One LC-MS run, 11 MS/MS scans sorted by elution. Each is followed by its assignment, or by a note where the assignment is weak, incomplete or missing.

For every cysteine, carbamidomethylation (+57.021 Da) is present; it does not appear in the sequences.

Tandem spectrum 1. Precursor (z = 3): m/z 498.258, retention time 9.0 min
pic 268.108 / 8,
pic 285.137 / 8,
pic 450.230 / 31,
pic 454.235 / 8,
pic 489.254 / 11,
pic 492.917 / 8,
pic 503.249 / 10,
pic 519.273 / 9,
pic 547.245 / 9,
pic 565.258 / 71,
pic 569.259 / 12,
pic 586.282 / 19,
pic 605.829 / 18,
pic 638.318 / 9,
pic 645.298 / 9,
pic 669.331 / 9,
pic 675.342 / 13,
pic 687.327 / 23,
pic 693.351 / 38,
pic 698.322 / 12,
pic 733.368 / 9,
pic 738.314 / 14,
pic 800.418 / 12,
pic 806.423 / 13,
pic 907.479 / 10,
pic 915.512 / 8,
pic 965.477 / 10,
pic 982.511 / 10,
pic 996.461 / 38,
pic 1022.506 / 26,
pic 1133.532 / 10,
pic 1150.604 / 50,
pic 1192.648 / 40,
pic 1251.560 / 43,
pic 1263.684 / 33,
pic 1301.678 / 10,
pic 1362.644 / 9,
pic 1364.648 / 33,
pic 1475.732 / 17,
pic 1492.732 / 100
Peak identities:
  285.137 b5-NH3++
  450.230 y4
  454.235 b4-NH3
  503.249 y9-NH3++
  547.245 y5-H2O
  565.258 y5
  569.259 b5-NH3
  586.282 b5
  669.331 b6-H2O
  675.342 y6-H2O
  687.327 b6
  693.351 y6
  800.418 b7
  806.423 y7
  907.479 y8
  1022.506 y9
  1150.604 y10
  1263.684 y11
Peptide candidates:
- DNLKDTLKDTSSR (confidence 99%)

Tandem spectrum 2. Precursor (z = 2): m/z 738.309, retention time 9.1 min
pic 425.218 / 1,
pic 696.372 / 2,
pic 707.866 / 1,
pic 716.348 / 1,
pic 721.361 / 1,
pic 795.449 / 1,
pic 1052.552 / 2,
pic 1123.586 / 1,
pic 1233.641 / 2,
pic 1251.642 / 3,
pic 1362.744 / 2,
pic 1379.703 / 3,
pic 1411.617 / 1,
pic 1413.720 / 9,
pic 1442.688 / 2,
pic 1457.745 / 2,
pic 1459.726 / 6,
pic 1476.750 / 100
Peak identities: nothing assigned
Peptide candidates:
- SAEEAYEDM[+15.9949]MRK (confidence 35%)
- SAEEAYEDMM[+15.9949]RK (confidence 25%)
- none of these (confidence 40%)
The peaks do not settle the modification site.

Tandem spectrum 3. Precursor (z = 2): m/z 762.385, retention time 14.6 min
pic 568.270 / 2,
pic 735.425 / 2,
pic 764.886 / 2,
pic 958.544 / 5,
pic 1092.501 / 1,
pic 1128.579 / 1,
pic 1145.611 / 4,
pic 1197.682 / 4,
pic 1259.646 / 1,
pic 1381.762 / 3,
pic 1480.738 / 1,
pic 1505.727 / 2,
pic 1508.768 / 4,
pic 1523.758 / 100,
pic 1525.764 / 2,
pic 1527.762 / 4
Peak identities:
  735.425 y6
  1128.579 y10-NH3
  1145.611 y10
  1259.646 y11
  1523.758 precursor
Peptide candidates:
- TYNPPTDFSGLRR (confidence 90%)

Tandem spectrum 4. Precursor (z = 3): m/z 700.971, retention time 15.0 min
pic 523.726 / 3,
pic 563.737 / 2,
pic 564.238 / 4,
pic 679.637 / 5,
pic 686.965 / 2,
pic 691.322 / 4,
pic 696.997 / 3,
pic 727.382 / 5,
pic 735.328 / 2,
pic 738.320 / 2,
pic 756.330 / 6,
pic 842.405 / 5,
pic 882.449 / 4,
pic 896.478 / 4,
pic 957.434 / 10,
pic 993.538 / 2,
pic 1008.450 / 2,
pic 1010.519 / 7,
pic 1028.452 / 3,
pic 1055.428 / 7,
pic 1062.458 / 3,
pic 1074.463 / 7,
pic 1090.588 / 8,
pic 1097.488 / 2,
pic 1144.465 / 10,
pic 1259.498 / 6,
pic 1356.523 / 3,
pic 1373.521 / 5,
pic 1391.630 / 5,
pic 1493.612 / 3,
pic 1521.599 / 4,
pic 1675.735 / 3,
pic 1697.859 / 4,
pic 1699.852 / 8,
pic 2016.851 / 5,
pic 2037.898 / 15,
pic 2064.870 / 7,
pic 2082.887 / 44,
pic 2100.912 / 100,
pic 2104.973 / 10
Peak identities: nothing assigned
Peptide candidates: no confident match

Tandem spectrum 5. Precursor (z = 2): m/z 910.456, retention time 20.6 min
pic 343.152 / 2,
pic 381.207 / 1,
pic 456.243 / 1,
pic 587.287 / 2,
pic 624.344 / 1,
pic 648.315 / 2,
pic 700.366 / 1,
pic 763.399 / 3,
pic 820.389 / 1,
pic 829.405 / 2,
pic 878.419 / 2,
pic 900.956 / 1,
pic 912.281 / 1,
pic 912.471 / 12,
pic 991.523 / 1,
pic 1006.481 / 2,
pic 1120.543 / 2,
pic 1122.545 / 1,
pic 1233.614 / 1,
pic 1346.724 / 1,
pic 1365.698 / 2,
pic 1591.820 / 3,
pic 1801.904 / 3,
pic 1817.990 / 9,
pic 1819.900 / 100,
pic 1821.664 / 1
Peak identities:
  456.243 b4
  587.287 b5
  700.366 b6
  763.399 y7
  829.405 b7
  878.419 y8
  991.523 y9
  1120.543 y10
  1233.614 y11
  1591.820 y14
  1819.900 precursor
Peptide candidates:
- LDNLMLELDGTENKSK (confidence 90%)

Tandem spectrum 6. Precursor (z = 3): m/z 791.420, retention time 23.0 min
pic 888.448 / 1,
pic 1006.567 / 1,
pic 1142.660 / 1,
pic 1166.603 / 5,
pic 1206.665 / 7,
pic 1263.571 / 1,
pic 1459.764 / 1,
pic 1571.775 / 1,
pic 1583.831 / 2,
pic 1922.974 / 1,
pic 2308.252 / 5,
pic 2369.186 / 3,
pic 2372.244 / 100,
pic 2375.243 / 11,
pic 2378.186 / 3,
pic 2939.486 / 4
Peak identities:
  1006.567 b9
  1142.660 y10-CH4SO
  1166.603 b10
  1206.665 y10
  1459.764 b13
  2372.244 precursor
Peptide candidates:
- GDRLPKPELCPPVLYTLM[+15.9949]TR (confidence 60%)
- none of these (confidence 40%)

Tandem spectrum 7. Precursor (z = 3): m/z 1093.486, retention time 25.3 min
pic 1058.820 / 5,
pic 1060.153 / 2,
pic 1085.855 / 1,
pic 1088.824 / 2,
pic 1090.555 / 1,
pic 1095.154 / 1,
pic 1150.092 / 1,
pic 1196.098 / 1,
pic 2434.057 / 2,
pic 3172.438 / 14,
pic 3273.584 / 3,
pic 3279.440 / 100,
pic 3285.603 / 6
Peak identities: nothing assigned
Peptide candidates: no peptide assigned

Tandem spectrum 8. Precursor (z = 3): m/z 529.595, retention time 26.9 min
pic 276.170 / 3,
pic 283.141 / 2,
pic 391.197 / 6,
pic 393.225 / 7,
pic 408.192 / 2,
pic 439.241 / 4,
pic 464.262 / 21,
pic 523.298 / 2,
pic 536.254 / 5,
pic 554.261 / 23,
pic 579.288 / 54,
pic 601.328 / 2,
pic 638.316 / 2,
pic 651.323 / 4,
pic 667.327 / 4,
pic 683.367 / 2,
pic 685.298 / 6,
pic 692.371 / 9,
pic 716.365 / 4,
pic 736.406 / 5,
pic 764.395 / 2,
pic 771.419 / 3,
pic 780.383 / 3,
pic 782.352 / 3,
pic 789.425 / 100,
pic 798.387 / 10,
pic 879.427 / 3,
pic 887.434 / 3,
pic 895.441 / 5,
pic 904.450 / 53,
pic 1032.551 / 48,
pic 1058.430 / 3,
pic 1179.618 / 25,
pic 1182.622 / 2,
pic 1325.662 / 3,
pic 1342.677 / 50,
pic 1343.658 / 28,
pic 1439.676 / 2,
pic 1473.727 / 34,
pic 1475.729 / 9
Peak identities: nothing assigned
Peptide candidates: unknown
Seems to contain ions of: LMYFKDPLDAFAR, 3+, precursor 529.60. Ions: y3 393.225, b3 408.192, y4 464.262, y5 579.288, y6 692.371, y7 789.425, b6 798.387, b7 895.441, y8 904.450, y9 1032.551, y10 1179.618, y11 1342.677, y12 1473.727

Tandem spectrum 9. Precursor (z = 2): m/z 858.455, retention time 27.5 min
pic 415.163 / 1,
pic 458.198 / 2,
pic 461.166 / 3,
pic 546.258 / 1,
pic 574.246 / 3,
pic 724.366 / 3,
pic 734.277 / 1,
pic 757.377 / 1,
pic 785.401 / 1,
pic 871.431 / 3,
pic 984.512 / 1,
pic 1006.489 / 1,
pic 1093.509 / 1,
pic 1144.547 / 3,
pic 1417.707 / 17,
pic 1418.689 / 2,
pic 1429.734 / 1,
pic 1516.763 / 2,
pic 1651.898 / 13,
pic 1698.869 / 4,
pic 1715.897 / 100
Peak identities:
  458.198 b4
  785.401 b14++
  1715.897 precursor
Peptide candidates:
- RGEDM[+15.9949]PADILTQILK (confidence 60%)
- none of these (confidence 40%)

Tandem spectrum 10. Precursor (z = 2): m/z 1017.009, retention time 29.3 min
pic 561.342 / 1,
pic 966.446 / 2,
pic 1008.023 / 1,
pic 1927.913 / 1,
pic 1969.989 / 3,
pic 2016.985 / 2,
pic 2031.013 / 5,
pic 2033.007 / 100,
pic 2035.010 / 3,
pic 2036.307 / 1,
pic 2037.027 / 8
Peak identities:
  561.342 y5
  2033.007 precursor
Peptide candidates:
- DKETGM[+15.9949]SSLFVFNPIFGK (confidence 60%)
- none of these (confidence 40%)

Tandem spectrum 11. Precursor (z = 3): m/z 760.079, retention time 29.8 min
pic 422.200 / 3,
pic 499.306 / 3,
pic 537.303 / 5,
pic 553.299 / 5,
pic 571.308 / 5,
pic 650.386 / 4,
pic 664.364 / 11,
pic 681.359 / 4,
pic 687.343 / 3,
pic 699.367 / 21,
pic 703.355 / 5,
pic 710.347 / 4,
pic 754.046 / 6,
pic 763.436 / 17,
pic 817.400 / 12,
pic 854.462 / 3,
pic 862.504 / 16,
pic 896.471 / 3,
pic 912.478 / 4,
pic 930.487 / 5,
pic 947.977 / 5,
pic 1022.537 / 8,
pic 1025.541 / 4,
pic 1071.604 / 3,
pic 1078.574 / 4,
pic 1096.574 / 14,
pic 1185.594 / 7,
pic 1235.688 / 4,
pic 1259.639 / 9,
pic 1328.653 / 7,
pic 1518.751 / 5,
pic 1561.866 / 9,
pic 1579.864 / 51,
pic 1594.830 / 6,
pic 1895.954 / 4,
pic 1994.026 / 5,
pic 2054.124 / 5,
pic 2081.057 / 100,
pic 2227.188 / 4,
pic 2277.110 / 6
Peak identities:
  537.303 int. PPTLQ
  553.299 b5-H2O
  571.308 b5
  650.386 int. PPTLQL
  681.359 b6-H2O
  699.367 b6
  703.355 y7
  817.400 y8
  854.462 y16++
  930.487 y9
  1561.866 y15-H2O
  1579.864 y15
Peptide candidates:
- EQSLLQPPTLQLLNGM[+15.9949]GPLGR (confidence 90%)
Probable second peptide in the scan: SLSVYHPQLAYCVVQFLEK, 3+, precursor 761.06. Ions: y5 664.364, b6 687.343, y6 763.436, y7 862.504, y8 1022.537, b9 1025.541, b10 1096.574, y9 1185.594, b11 1259.639, b13 1518.751, y13 1594.830, y16 1994.026, y17 2081.057

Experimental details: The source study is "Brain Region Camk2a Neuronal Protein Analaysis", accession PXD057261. The sample analysed here came from Mus musculus. Sample details: extract: BONCAT-labelled protein enrichment (DBCO beads). Digestion: trypsin. MS instrument: timsTOF Pro.